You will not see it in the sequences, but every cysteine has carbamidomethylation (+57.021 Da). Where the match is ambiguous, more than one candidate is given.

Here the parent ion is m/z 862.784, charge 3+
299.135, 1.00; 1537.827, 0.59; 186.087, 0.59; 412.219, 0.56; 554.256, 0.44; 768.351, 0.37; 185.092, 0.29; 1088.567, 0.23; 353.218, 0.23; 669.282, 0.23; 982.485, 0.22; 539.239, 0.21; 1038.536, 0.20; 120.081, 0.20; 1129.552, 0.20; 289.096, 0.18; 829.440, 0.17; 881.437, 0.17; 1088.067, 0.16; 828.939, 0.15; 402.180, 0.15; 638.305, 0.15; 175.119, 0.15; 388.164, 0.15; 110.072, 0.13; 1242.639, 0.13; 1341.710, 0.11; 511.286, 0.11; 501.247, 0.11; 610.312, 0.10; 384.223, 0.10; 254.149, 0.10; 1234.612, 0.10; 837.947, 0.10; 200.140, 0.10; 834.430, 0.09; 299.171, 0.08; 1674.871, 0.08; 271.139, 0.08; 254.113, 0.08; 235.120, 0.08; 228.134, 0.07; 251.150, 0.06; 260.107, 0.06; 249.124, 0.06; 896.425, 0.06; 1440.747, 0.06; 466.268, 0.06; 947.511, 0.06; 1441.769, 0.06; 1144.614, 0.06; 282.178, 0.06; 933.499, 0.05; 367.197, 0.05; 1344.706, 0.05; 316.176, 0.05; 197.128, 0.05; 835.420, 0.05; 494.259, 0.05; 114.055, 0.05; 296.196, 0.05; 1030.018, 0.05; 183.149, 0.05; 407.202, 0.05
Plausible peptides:
* (ac)-AANLVCQIHPVVLFTIVDSYER, probability 99%
Mods: acetylation on the N-terminus; Molecular formula: C117H184N30O34S; Calculated monoisotopic mass: 2585.3312 Da; Explained intensity: 85%; Cleavages seen: 16 of 21; Protein: Eukaryotic translation initiation factor 3 subunit F (DPMN_113388, A0A9D4KHF3); Measured neutral mass: 2585.330 Da
Annotation:
y1 175.119
y4 554.256
y5 669.282
y6 768.351
y7 881.437
y8 982.485
y9 1129.552
y10 1242.639
y11 1341.710
y13 1537.827
y14 1674.871
y14 2+ 837.947
y17 2+ 1038.536
y18 2+ 1088.067
y19 2+ 1144.614
b1 114.055
b2 185.092
b3 299.135
b4 412.219
b5 511.286
b12 1344.706
y14-H2O 2+ 828.939
y14-NH3 2+ 829.440
y17-NH3 2+ 1030.018
b5-NH3 494.259
a3 271.139
a4 384.223
int AN 186.087
int PV 197.128
int NL-CO 200.140
int NL 228.134
int HP 235.120
int FT 249.124
int IH 251.150
int VC 260.107
int CQ 289.096
int PVV 296.196
int ANL 299.171
int VCQ 388.164
int CQI 402.180
int LVCQ 501.247
int CQIH 539.239
immonium H 110.072
immonium F 120.081
y18 2+ isotope 1088.567

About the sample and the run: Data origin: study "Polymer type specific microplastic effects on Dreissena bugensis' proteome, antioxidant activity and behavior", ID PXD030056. This sample is of Dreissena rostriformis bugensis origin. Recorded for this sample: material: digestive gland. Digestion protease: trypsin. Data were collected on Q Exactive HF-X.